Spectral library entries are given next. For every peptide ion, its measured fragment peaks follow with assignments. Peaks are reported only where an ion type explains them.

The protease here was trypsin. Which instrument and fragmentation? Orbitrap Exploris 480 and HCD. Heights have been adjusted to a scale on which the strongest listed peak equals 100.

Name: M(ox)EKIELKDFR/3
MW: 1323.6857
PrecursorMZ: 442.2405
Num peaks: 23
102.055 7 Imm-E
175.121 16 y1+
242.186 6 int KI
249.092 9 a2+
274.647 10 y4-NH3++
283.161 11 y4++
322.189 100 y2+
339.702 36 y5++
420.905 74 precursor-CH4SO+++
437.216 75 y3+
460.766 18 y7++
502.263 7 b8++
518.266 8 b4+
524.815 16 y8++
565.314 33 y4+
580.329 7 y9-H2O++
583.310 12 b5-CH4SO+
589.336 9 y9++
589.839 10 y9++ iso1
647.313 19 b5+
678.397 15 y5+
807.441 15 y6+
920.524 8 y7+
Confidence: very strong

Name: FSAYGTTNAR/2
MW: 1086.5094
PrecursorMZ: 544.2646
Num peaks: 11
120.081 42 Imm-F
136.076 100 Imm-Y
207.114 27 a2+
217.098 35 b2-H2O+
235.109 13 b2+
288.136 27 b3-H2O+
562.297 11 y5+
619.319 70 y6+
782.383 46 y7+
853.422 42 y8+
940.453 28 y9+
Confidence: very strong

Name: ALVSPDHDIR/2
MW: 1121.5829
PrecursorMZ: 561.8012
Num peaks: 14
110.072 54 Imm-H
157.134 64 a2+
175.120 50 y1+
185.129 85 b2+
284.200 37 b3+
288.205 67 y2+
376.689 47 y6++
420.200 56 y7++
461.232 42 y8-NH3++
540.295 36 y4+
553.293 22 precursor-NH3++
752.372 100 y6+
839.405 99 y7+
938.472 67 y8+
Confidence: very strong

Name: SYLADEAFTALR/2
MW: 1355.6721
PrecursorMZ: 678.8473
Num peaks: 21
120.082 5 Imm-F
136.077 10 Imm-Y
157.135 7 int LA-CO
175.121 7 y1+
185.130 6 int LA
223.109 87 a2+
245.078 4 int DE
251.104 77 b2+
288.206 4 y2+
300.159 7 int LAD
316.118 3 int ADE
359.243 5 y3+
364.189 22 b3+
460.291 11 y4+
607.359 25 y5+
661.284 5 b6-H2O+
789.430 3 y7-H2O+
807.443 31 y7+
922.470 62 y8+
993.506 100 y9+
1106.591 45 y10+
Confidence: very strong